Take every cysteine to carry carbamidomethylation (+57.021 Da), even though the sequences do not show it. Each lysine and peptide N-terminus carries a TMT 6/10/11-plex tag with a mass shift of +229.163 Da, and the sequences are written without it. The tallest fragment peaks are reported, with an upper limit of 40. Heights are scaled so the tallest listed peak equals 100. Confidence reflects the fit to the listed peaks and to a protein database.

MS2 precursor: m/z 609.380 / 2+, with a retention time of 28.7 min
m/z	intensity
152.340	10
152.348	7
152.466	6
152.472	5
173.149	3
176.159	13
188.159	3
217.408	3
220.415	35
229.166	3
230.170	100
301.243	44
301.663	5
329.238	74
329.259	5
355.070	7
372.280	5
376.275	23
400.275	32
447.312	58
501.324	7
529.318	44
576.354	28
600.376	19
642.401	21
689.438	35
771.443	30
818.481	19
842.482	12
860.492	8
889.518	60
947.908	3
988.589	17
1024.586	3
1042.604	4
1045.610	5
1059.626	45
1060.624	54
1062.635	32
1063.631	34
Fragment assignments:
m/z 376.275: y1
m/z 447.312: y2
m/z 576.354: y3
m/z 689.438: y4
m/z 818.481: y5
m/z 889.518: y6
m/z 329.238: b1
m/z 400.275: b2
m/z 529.318: b3
m/z 642.401: b4
m/z 771.443: b5
m/z 842.482: b6
m/z 301.243: a1
m/z 372.280: a2
m/z 501.324: a3
m/z 600.376: prec-H2O++
m/z 230.170: tag ion
ID: VAELEAK
Confidence: near certain, 99%
Molecular formula: C49[13C]8H98N10[15N]2O16
Intensity explained: 66%
Backbone bonds with an ion: 6 of 6
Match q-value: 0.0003
Residues the ladder does not order: none

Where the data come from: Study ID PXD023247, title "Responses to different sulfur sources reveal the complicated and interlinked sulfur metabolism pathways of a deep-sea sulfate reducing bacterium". The sample was prepared from Oceanidesulfovibrio marinus. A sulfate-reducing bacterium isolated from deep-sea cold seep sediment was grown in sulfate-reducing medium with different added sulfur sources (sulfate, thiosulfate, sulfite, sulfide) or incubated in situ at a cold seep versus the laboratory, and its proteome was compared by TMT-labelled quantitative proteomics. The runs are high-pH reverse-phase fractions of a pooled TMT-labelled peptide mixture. Cells lysed by sonication in 8 M urea; reduced, alkylated, trypsin digested; TMT labelled, pooled; high-pH reverse-phase fractionation; nanoLC-MS/MS on Q Exactive Plus, NSI positive mode, data-dependent acquisition. Sample details: run type: fraction series; strain: CS1; material: cells. The proteins were cleaved with trypsin. The mass spectrometer used was Q Exactive Plus, with HCD as the fragmentation method.